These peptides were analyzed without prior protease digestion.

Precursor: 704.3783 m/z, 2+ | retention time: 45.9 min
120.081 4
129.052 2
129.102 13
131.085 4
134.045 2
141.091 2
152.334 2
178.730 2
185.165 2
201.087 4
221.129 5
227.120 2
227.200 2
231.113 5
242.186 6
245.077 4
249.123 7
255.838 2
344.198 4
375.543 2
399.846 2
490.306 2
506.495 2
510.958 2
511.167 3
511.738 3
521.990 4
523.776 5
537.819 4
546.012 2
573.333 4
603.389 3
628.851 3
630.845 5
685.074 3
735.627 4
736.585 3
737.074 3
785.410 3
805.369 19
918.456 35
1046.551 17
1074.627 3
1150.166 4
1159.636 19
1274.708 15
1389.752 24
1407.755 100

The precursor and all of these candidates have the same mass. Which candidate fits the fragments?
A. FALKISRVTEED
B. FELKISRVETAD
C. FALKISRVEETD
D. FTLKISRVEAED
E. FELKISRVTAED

D, which is FTLKISRVEAED.

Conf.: 99%
Fragment annotation:
ion	m/z
imm(F)	120.08
y1	134.05
internal EA	201.09
a2	221.13
b2-18	231.11
internal LK	242.19
y2-18	245.08
b2	249.12
b3-18	344.20
b4	490.31
y9^2	523.78
b9^2	537.82
b10^2	573.33
b5	603.39
b11-18^2	628.85
y11^2	630.85
y7	805.37
y8	918.46
y9	1046.55
b9	1074.63
y10	1159.64
b11	1274.71
precursor	1407.76